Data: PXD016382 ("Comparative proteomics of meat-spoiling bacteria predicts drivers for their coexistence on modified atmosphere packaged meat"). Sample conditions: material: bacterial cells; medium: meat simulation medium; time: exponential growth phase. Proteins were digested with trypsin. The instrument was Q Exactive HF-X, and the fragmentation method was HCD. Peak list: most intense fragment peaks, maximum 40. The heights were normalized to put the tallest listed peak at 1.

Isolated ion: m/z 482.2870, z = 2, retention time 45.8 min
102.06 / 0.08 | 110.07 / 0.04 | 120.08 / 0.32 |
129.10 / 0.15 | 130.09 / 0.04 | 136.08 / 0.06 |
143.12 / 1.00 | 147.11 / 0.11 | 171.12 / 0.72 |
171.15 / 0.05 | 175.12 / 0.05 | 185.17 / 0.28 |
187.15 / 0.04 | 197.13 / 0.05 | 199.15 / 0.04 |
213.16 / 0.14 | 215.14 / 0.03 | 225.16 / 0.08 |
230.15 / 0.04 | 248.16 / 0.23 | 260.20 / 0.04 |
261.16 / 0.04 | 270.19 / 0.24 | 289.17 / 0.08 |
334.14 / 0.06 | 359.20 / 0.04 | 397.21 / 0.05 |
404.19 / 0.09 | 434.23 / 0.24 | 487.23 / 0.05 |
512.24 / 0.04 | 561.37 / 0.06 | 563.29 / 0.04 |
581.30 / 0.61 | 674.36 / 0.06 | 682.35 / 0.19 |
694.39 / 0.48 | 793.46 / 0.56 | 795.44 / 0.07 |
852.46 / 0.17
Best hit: AVVLFGETK - 0.99
Formula: C45H74N10O13; Precursor error: +16.3 ppm; Matched intensity: 82%; Protein match: UDP-N-acetylmuramoylalanine--D-glutamate ligase (murD, A0A1D2LHU6); Protein's organism: Brochothrix thermosphacta; Order not fixed by the main ion series: A1-V2, G6-E7
Peak identities:
m/z 143.12: a(2)
m/z 171.12: b(2)
m/z 581.30: y(5)
m/z 793.46: y(7)
m/z 694.39: y(6)
m/z 120.08: Imm-F
m/z 185.17: VL-CO internal
m/z 270.19: b(3)
m/z 434.23: y(4)
m/z 248.16: y(2)
m/z 129.10: y(1)-H2O
m/z 213.16: VL internal
m/z 147.11: y(1)
m/z 102.06: Imm-E
m/z 334.14: FGE internal
m/z 171.15: VV-CO internal
m/z 230.15: y(2)-H2O
m/z 359.20: y(3)-H2O
m/z 130.09: y(1)-NH3
m/z 261.16: LF internal
m/z 563.29: y(5)-H2O
m/z 199.15: VV internal
Likely co-fragmented peptide: LGLGLDYSK (2+, m/z 483.28): y(3) 397.21, y(4) 512.24, y(6) 682.35, y(7) 795.44, y(8) 852.46